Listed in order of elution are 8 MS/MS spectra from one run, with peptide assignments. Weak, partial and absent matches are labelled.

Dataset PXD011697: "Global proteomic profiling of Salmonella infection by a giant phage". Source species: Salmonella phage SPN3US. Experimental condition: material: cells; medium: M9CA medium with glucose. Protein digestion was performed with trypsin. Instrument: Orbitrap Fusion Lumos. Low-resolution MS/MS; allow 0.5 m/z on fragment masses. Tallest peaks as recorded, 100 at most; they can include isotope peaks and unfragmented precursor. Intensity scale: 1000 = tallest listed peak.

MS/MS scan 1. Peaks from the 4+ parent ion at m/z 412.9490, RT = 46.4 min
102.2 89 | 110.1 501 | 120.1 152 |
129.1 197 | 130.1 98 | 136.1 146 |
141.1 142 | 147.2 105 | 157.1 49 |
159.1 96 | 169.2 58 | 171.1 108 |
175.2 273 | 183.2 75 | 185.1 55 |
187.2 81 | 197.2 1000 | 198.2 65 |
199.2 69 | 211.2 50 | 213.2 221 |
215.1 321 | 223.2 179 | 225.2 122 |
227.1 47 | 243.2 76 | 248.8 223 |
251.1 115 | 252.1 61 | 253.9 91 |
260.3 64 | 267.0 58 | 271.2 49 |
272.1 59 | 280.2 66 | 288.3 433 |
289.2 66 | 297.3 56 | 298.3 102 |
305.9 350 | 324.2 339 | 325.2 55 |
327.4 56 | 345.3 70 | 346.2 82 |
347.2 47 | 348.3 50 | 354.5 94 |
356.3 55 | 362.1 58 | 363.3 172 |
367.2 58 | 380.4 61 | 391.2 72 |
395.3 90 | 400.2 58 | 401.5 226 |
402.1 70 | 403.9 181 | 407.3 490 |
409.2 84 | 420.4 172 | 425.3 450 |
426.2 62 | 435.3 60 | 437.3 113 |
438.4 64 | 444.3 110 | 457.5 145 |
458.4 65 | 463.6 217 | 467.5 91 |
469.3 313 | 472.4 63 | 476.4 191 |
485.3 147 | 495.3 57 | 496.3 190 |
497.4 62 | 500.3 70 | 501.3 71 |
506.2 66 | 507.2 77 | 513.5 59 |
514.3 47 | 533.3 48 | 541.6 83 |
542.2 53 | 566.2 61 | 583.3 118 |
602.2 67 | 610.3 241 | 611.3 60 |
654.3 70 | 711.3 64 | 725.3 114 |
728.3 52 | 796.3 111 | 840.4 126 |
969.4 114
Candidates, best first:
1. ELGEHIEDDNAHIR selected as M+1 | almost certain
Theoretical neutral mass: 1646.7649 Da
Share of listed intensity explained: 45%
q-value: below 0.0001
Explained peaks:
  110.1 imm(H)
  407.3 y(10)+++ or y(3)-H2O+
  425.3 y(3)+
  288.3 y(2)+
  305.9 y(5)++
  324.2 y(8)+++
  215.1 a(2)+
  469.3 y(12)+++
  175.2 y(1)+
  610.3 y(5)+
  248.8 y(4)++
  213.2 y(3)++
  476.4 y(8)-H2O++
  496.3 y(4)+
  363.3 y(6)++
  485.3 y(8)++
  840.4 y(7)+
  225.2 b(2)-H2O+
  725.3 y(6)+
  969.4 y(8)+
  541.6 y(9)++
  243.2 b(2)+
  426.2 y(3)+ 13C
  497.4 y(4)+ 13C
  566.2 b(5)+
  611.3 y(5)+ 13C
  272.1 a(3)+
  271.2 y(2)-NH3+
  157.1 y(1)-H2O+

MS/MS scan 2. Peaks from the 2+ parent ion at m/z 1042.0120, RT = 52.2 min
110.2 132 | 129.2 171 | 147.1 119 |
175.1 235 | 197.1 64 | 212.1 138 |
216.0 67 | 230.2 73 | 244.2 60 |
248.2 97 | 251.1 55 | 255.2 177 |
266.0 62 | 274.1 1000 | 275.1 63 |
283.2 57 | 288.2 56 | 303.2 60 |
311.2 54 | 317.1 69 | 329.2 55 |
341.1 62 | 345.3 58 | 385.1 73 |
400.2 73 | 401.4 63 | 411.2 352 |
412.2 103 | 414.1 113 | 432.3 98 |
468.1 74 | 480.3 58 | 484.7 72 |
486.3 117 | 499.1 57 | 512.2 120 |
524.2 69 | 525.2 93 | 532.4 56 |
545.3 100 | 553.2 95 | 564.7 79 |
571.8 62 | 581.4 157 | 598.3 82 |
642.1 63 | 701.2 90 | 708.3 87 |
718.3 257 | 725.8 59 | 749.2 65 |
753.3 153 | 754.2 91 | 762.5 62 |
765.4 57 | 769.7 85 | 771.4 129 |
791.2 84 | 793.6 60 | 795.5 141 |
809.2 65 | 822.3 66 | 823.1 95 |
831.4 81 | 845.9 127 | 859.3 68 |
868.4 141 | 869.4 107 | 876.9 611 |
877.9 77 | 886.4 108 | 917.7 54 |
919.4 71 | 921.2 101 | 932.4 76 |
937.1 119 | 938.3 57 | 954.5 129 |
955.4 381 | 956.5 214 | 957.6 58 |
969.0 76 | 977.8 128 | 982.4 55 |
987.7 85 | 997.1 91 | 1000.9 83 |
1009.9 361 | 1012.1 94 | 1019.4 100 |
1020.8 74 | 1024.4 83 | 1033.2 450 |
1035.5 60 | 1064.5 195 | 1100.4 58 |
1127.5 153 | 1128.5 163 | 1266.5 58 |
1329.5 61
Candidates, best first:
1. KISVMGHGM[Oxidation]GIPSC[Carbamidomethyl]SIYTK selected as M+1 | more likely than not
2. KISVM[Oxidation]GHGMGIPSC[Carbamidomethyl]SIYTK selected as M+1 | less likely
Explained peaks (best match):
  955.4 y(8)+
  411.2 y(3)+
  956.5 y(8)+ 13C
  753.3 b(7)+
  1127.5 b(11)+
  110.2 imm(H)
  771.4 y(6)+
  147.1 y(1)+
  412.2 y(3)+ 13C
  921.2 y(17)++
  248.2 y(2)+
  754.2 b(7)+ 13C
  598.3 b(6)-H2O+
  400.2 a(4)+
  230.2 y(2)-H2O+
  524.2 y(4)+
  762.5 y(14)++
  1329.5 y(12)+
  329.2 b(3)+
  311.2 b(3)-H2O+

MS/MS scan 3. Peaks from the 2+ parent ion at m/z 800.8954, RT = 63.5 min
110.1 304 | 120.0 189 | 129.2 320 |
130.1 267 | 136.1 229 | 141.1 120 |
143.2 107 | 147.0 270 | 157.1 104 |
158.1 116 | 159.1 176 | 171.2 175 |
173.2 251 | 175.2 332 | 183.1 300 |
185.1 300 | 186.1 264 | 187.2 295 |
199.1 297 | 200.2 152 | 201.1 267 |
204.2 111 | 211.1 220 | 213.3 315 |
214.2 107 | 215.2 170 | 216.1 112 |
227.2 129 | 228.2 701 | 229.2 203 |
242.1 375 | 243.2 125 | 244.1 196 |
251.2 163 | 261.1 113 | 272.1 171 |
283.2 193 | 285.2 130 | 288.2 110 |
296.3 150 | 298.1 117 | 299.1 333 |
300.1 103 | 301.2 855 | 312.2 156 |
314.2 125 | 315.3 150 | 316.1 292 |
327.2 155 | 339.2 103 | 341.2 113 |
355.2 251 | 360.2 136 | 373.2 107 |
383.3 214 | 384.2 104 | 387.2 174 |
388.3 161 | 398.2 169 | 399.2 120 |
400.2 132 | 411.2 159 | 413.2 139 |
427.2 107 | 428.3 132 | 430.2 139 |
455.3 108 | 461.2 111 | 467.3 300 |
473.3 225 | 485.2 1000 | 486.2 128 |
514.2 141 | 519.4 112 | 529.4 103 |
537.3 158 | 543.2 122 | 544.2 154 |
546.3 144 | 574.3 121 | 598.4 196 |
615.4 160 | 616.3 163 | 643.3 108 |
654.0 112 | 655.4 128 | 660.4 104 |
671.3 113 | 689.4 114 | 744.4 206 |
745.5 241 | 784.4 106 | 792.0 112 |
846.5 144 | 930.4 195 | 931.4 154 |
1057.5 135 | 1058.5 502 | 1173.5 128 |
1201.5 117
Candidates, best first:
1. INAEDPN[Deamidated]TFLPSPGK | almost certain
Theoretical neutral mass: 1599.7781 Da
Share of listed intensity explained: 33%
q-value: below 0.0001
Explained peaks:
  485.2 y(5)+
  301.2 y(3)+
  228.2 b(2)+
  1058.5 y(10)+
  299.1 b(3)+
  129.2 y(1)-H2O+
  467.3 y(5)-H2O+
  147.0 y(1)+
  745.5 y(7)+
  211.1 b(2)-NH3+
  744.4 y(14)++
  598.4 y(6)+
  120.0 imm(F)
  411.2 b(4)-NH3+
  846.5 y(8)+
  400.2 a(4)+
  1173.5 y(11)+
  486.2 y(5)+ 13C
  543.2 b(5)+
  792.0 precursor-H2O++
  204.2 y(2)+
  373.2 y(7)++

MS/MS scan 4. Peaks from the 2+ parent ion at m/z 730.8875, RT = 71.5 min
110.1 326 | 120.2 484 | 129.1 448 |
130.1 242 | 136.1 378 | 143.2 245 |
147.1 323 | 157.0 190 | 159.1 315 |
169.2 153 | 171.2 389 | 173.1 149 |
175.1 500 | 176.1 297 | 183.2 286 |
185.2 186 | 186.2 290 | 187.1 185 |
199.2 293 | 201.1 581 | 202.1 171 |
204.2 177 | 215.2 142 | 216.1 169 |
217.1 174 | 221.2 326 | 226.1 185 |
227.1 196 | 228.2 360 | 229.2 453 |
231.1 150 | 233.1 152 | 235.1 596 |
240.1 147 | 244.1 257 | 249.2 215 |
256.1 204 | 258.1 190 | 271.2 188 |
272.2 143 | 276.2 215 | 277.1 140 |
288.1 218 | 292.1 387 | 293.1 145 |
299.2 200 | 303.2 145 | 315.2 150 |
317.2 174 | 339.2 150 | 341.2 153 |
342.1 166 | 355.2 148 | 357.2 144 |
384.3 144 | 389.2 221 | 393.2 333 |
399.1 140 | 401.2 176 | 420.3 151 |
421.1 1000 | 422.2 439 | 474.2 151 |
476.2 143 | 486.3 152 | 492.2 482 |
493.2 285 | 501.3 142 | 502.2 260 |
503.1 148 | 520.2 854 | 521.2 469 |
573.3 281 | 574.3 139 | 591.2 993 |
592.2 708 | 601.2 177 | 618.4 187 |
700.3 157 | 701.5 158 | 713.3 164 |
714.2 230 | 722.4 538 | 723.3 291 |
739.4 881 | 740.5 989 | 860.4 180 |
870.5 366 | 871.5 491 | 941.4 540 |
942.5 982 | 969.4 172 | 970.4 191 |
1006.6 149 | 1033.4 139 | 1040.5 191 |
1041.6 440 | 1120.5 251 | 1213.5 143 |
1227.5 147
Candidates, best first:
1. HN[Ammonia-loss]GEVAMPQLLLR | more likely than not
Explained peaks:
  421.1 b(4)+
  591.2 b(6)+
  739.4 y(6)+
  520.2 b(5)+
  235.1 b(2)+
  941.4 y(8)+
  175.1 y(1)+
  492.2 a(5)+
  292.1 b(3)+
  870.5 y(7)+
  393.2 a(4)+
  573.3 b(6)-H2O+
  502.2 b(5)-H2O+
  288.1 y(2)+
  1040.5 y(9)+
  157.0 y(1)-H2O+
  271.2 y(2)-NH3+
  401.2 y(3)+
  217.1 b(2)-H2O+
  384.3 y(3)-NH3+
  574.3 b(6)-H2O+ 13C

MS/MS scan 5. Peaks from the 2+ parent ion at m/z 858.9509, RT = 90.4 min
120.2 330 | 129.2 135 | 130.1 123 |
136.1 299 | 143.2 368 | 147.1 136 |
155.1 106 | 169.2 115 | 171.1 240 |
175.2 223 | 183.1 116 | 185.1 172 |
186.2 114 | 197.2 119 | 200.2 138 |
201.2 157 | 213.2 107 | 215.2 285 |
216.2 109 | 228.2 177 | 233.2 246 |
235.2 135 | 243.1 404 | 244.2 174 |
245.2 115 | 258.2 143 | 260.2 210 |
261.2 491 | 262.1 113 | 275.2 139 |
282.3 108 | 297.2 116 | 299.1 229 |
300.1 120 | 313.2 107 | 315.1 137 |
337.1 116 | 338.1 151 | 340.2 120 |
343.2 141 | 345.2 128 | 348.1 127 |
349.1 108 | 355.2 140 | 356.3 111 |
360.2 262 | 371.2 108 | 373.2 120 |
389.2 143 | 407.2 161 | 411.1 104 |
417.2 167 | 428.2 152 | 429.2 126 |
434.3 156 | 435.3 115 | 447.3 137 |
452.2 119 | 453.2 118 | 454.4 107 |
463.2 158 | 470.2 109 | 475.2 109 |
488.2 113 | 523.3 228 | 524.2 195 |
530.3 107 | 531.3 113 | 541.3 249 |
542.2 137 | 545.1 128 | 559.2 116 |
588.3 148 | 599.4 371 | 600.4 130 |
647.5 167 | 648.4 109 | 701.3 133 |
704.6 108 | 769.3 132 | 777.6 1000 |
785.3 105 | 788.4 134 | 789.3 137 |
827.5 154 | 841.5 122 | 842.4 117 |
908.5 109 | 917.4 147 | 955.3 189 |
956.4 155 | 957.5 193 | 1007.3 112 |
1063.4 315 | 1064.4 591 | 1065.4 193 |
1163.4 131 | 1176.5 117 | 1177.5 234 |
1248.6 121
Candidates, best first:
1. ELLNALGW[Dioxidation]SINEAVR | less likely
Explained peaks:
  243.1 b(2)+
  1063.4 y(9)+
  215.2 a(2)+
  541.3 b(5)+
  523.3 b(5)-H2O+
  175.2 y(1)+
  338.1 b(3)-H2O+
  588.3 y(5)+
  788.4 y(7)+
  701.3 y(6)+
  345.2 y(3)+
  452.2 b(4)-H2O+
  1176.5 y(10)+
  470.2 b(4)+

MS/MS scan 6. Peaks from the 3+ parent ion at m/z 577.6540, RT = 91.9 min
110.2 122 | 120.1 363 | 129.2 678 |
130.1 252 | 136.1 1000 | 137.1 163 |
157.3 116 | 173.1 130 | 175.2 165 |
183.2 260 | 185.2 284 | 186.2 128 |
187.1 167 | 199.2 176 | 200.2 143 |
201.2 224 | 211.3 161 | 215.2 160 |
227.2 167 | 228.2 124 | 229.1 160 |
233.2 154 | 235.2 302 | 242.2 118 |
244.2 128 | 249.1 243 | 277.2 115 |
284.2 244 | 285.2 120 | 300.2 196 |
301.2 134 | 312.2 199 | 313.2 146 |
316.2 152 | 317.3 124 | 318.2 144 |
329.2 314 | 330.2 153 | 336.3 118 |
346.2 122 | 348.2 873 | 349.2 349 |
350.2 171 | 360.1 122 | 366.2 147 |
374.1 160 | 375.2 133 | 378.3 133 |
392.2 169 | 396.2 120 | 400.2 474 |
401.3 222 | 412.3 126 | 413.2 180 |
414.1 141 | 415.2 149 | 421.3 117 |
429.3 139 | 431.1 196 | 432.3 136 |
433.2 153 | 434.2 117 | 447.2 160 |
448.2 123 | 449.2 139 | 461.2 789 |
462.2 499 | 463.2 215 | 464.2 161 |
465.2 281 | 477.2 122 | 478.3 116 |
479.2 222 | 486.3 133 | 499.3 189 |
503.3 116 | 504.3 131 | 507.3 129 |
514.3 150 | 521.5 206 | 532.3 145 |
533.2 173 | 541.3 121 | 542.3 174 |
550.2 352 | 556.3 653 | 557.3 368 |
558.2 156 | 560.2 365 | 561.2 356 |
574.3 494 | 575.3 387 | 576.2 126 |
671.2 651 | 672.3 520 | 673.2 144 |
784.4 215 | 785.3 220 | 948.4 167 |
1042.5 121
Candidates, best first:
1. [Delta:H(2)C(2)]-TGYLIPIYLDGVAPGR | highly likely
Theoretical neutral mass: 1729.9403 Da
Share of listed intensity explained: 28%
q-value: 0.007
Explained peaks:
  136.1 imm(Y)
  348.2 b(3)+
  461.2 b(4)+
  556.3 y(6)+
  671.2 y(7)+
  574.3 b(5)+
  400.2 y(4)+
  329.2 y(3)+
  185.2 b(2)+
  784.4 y(8)+ or b(7)+
  312.2 y(3)-NH3+
  499.3 y(5)+
  175.2 y(1)+

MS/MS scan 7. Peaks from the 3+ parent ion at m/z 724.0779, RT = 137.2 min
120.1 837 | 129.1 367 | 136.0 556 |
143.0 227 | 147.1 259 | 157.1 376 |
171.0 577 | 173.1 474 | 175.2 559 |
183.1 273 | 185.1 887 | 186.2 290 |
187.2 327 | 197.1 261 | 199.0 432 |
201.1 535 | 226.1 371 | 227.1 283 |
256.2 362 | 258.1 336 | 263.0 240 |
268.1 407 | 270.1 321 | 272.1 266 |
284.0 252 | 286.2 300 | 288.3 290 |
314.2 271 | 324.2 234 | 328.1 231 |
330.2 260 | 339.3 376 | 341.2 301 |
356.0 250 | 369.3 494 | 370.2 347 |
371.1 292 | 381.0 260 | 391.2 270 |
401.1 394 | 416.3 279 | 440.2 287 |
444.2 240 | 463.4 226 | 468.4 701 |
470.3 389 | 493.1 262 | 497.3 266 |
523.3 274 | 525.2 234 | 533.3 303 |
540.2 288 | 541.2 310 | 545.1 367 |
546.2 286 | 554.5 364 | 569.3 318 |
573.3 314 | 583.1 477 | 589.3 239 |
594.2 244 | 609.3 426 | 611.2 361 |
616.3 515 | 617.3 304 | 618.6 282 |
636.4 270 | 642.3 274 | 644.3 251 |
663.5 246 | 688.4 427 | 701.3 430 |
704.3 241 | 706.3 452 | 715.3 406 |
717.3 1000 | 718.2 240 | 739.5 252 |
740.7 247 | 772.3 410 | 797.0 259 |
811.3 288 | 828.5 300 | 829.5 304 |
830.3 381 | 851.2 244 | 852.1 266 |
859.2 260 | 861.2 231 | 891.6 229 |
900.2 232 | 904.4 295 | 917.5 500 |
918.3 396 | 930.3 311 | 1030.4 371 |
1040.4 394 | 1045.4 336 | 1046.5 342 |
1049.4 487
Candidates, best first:
1. VVGIVVDGVSDVLSLTAEQIR selected as M+1 | highly likely
Theoretical neutral mass: 2168.2052 Da
Share of listed intensity explained: 23%
Explained peaks:
  717.3 y(6)+
  468.4 b(5)+
  171.0 a(2)+
  175.2 y(1)+
  616.3 y(5)+
  917.5 y(8)+
  369.3 b(4)+
  199.0 b(2)+
  830.3 y(7)+
  157.1 y(1)-H2O+
  1030.4 y(9)+
  545.1 y(4)+
  256.2 b(3)+
  288.3 y(2)+
  416.3 y(3)+
  739.5 b(8)+
  718.2 y(6)+ 13C
  463.4 b(10)++

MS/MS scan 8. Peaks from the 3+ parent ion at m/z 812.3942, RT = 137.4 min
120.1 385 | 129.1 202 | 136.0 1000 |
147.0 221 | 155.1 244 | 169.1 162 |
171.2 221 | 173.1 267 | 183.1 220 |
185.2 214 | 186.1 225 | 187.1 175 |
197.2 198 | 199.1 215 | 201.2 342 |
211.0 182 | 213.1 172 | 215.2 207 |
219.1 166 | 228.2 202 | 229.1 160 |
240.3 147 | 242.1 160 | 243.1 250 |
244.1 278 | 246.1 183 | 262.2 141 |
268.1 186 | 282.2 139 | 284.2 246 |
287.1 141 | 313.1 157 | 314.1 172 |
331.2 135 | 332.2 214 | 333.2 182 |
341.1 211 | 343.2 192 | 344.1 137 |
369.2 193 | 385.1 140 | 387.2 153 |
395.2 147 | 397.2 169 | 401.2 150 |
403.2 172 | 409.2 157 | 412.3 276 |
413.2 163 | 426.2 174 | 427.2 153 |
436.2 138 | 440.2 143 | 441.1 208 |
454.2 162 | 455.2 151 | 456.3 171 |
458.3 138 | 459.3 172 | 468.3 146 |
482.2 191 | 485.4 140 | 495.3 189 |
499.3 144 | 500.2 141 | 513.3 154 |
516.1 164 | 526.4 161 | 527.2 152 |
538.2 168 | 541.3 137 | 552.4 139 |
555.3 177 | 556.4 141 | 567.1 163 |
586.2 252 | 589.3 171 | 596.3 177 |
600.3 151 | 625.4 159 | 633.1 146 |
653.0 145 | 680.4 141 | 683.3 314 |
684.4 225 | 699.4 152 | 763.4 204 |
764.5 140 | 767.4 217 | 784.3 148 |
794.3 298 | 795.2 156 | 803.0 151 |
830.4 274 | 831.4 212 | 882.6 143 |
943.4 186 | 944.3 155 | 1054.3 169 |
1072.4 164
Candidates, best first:
1. ANM[Oxidation]LAMDIQGTSIEIFSTYNAK selected as M+1 | highly likely
2. ANMLAM[Oxidation]DIQGTSIEIFSTYNAK selected as M+1 | less likely
Theoretical neutral mass: 2433.1556 Da
Share of listed intensity explained: 24%
Explained peaks (best match):
  136.0 imm(Y)
  120.1 imm(F)
  201.2 y(2)-NH3+
  683.3 y(6)+
  830.4 y(7)+
  186.1 b(2)+
  147.0 y(1)+
  332.2 y(3)+
  763.4 b(7)+
  129.1 y(1)-H2O+
  495.3 y(4)+
  943.4 y(8)+
  596.3 y(5)+
  314.1 y(3)-H2O+
  625.4 b(12)++
  803.0 b(15)++
  499.3 b(5)-H2O+